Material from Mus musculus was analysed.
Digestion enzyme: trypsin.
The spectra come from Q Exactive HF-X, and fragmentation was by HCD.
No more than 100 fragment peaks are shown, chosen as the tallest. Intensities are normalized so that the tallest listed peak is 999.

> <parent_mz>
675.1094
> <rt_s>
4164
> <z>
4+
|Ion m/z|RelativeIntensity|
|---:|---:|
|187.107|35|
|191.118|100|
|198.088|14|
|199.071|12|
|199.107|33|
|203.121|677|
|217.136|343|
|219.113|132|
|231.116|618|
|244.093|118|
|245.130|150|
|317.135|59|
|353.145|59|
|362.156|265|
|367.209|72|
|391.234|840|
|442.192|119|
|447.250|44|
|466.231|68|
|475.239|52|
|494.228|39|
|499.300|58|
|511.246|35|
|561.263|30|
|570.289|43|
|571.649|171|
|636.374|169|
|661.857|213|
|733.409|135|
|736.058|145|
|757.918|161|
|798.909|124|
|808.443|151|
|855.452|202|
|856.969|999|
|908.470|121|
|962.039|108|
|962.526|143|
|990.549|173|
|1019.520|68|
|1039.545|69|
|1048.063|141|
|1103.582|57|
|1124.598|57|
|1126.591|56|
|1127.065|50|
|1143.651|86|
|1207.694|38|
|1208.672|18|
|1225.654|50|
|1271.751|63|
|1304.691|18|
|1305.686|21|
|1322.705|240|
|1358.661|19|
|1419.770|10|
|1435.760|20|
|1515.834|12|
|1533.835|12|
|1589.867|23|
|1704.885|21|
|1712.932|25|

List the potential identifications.
MVMIQDGPLPTGADKPLRITGDPFK
Conf.: very strong

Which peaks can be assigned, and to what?
199.107 is PT internal; 203.121 is a2; 217.136 is MI-CO internal; 231.116 is b2; 244.093 is QD internal; 245.130 is MI internal; 362.156 is b3; 391.234 is y3; 442.192 is PTGAD internal; 475.239 is b4; 570.289 is PTGADK internal; 571.649 is y16^3; 636.374 is y11^2; 757.918 is y14^2; 808.443 is y15^2; 856.969 is y16^2; 962.039 is y18^2; 990.549 is y19^2; 1039.545 is y20-NH3^2; 1048.063 is y20^2; 1103.582 is y21-NH3^2; 1143.651 is y10; 1271.751 is y11; 1712.932 is y16

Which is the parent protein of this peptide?
Far upstream element (FUSE) binding protein 3 (Fubp3, Q3TIX6), residues 196 to 220.

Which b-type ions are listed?
b2, b3 and b4.